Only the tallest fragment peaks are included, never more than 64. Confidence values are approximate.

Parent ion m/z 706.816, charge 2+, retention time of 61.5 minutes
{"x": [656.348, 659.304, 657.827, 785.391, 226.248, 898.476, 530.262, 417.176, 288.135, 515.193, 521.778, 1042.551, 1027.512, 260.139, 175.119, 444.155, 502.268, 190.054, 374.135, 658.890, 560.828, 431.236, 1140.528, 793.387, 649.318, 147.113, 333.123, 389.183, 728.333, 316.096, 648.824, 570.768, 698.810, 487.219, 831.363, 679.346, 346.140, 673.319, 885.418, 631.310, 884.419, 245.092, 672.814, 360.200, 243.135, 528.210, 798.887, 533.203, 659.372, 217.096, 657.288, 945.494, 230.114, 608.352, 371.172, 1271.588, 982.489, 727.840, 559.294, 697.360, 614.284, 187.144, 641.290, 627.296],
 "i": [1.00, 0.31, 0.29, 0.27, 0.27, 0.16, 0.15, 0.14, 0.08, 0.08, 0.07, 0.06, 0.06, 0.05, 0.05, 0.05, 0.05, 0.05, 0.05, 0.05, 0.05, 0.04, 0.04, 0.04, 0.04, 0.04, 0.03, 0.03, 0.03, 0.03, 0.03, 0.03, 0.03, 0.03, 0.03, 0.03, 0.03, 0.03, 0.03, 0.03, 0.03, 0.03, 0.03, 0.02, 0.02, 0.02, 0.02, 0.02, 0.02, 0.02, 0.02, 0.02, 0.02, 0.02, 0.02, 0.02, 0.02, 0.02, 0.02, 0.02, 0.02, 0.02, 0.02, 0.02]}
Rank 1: AS[+79.9663]FELEPGAAGQR (confident)
Molecular formula: C57H90N17O23P
Monoisotopic mass: 1411.6133 Da
Intensity explained: 61%
Cleavages seen: 8 of 12
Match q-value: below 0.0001
Residues the ladder does not order: A1-F3, G8-A9, G11-Q12
Identified fragments: 175.119 y1 | 243.135 int(EL) | 288.135 b3-H3PO4 | 360.200 y3 | 417.176 b4-H3PO4 | 431.236 y4 | 530.262 b5-H3PO4 | 559.294 y6 | 656.348 y7 | 657.827 parent-H3PO4++ | 659.304 b6-H3PO4 | 785.391 y8 | 884.419 b9-H3PO4 | 885.418 b9-H3PO4 13C | 898.476 y9 | 1027.512 y10 | 1140.528 b12-H3PO4

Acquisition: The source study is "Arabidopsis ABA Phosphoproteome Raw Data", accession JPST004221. Source species: Arabidopsis thaliana. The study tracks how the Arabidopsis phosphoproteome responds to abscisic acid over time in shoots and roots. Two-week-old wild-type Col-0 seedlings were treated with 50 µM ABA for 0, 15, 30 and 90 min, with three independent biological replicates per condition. Recorded for this sample: strain: Col-0; genotype: wild type; material: root; treatment: abscisic acid (ABA); dose: 50 µM; time: 0 min; extract: phosphopeptide enrichment (HAMMOC). Proteins were subjected to digestion with trypsin. MS2 spectra: HCD, acquired on Q Exactive.